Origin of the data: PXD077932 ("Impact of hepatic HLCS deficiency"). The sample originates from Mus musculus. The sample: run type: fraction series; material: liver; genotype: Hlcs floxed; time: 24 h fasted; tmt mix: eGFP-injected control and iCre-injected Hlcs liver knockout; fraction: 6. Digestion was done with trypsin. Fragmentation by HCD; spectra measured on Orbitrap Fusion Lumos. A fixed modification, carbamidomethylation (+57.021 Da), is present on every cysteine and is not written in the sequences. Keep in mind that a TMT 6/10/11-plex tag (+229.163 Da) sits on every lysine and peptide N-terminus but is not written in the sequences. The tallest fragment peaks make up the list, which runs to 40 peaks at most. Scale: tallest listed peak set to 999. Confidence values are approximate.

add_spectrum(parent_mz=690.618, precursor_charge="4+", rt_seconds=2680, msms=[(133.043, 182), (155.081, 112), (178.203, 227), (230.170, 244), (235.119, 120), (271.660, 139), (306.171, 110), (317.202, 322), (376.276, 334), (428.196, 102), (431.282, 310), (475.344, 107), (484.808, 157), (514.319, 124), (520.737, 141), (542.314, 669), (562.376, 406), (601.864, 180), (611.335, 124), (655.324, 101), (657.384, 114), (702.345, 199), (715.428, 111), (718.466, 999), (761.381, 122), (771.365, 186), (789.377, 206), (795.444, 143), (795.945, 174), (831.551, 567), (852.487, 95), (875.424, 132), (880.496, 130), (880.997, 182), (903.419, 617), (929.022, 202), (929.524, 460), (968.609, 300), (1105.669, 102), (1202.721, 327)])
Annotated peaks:
* 376.276 = y1
* 475.344 = y2
* 562.376 = y3
* 718.466 = y5
* 831.551 = y6
* 968.609 = y7
* 484.808 = y7^2+
* 1105.669 = y8
* 1202.721 = y9
* 601.864 = y9^2+
* 715.428 = y11^2+
* 795.444 = y12^2+
* 880.496 = y14^2+
* 929.022 = y15^2+
* 317.202 = b1
* 542.314 = b3
* 702.345 = b4
* 789.377 = b5
* 903.419 = b6
* 657.384 = y10-17^2+
* 771.365 = b5-18
* 514.319 = a3
* 761.381 = a5
* 875.424 = a6
* 155.081 = int(PG)
* 235.119 = int(PH)
* 428.196 = int(PGLC)
* 655.324 = int(PGLCVQ)
* 133.043 = imm(C(cam))
* 230.170 = tag ion
* 795.945 = y12^2+ 13C
* 880.997 = y14^2+ 13C
Best hit: SPQCSNPGLCVQPHHIGVSVK, 99%
Molecular formula: C113[13C]8H197N33[15N]2O34S2
Calculated mass: 2758.4413 Da
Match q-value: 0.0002
From protein: Nuclear factor 1 A-type (Nfia, Q02780)
Residues: 176-196
Taxon: Mus musculus
Stretches of unproven order: P2-Q3, G8-L9, V11-Q12, G17-V18